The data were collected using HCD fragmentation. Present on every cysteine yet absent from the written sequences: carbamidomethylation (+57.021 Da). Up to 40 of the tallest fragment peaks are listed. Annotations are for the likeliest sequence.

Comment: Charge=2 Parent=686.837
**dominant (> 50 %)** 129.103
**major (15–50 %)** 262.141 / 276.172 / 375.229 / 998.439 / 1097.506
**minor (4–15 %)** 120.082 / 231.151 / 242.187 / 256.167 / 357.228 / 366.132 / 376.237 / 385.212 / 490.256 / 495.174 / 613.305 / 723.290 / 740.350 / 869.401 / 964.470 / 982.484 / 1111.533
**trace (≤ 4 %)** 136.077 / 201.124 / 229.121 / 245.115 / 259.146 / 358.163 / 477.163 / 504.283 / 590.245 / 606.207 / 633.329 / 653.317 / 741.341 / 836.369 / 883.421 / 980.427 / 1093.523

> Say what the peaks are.
262.141 y2; 375.229 y3; 490.256 y4; 653.317 y5; 740.350 y6; 869.401 y7; 1097.506 y9; 613.305 y10^2; 276.172 b2; 504.283 b4; 633.329 b5; 883.421 b7; 998.439 b8; 1111.533 b9; 245.115 y2-NH3; 259.146 b2-NH3; 357.228 b3-H2O; 980.427 b8-H2O; 1093.523 b9-H2O; 201.124 VE-CO internal; 229.121 VE internal; 242.187 LK internal; 358.163 VEE internal; 366.132 SYD internal; 495.174 ESYD internal; 120.082 immonium F; 136.077 immonium Y

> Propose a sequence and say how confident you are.
FKVEESYDLKD (very high)